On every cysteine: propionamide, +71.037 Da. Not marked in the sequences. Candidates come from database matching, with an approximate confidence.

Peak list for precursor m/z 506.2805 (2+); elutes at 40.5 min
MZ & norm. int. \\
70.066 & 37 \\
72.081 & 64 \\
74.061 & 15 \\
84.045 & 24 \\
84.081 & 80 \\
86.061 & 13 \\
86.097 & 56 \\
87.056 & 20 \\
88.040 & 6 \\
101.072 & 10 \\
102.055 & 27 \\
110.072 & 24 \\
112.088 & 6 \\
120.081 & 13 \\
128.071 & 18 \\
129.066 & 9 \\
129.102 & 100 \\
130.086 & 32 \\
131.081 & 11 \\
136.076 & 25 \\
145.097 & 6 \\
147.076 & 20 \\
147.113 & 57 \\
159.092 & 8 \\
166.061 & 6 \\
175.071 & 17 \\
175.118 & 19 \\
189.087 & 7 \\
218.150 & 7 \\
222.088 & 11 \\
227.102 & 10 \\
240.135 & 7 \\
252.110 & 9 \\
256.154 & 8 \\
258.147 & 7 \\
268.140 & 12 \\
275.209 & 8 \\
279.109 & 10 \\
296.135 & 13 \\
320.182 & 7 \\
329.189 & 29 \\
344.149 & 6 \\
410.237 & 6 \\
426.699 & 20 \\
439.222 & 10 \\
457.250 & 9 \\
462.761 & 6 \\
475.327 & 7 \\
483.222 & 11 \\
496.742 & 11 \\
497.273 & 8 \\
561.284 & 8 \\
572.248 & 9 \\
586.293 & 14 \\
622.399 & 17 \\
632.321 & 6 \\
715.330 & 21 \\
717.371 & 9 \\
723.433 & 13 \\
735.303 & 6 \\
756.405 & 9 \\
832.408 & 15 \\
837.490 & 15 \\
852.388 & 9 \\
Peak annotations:
147.11 y1
275.21 y2
475.33 y4
622.40 y5
723.43 y6
837.49 y7
462.76 y8²⁺
175.07 b2
129.10 y1-H2O
130.09 y1-NH3
410.24 y7-H2O²⁺
147.08 a2
497.27 parent-H2O²⁺
74.06 immonium T
84.08 immonium K-NH3
86.10 immonium L/I
87.06 immonium N
120.08 immonium F
Candidates, best first:
1) SSNTFSIKK: almost certain, 99%
Modifications: none
Elemental formula: C44H74N12O15
Share of listed intensity explained: 44%
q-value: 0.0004
Organism: Homo sapiens
Neutral mass: 1010.546 Da
Residues whose order the peaks leave open: S6-I7

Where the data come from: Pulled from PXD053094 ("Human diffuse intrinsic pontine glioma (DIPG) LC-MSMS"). Organism: Homo sapiens. Conditions of this sample: material: anti-Flag immunoprecipitate from whole-cell lysate; extract: Flag affinity pull-down, SDS-PAGE gel bands. The digesting enzyme was trypsin. Mass spectrometer: Q Exactive HF. Fragmentation method: HCD.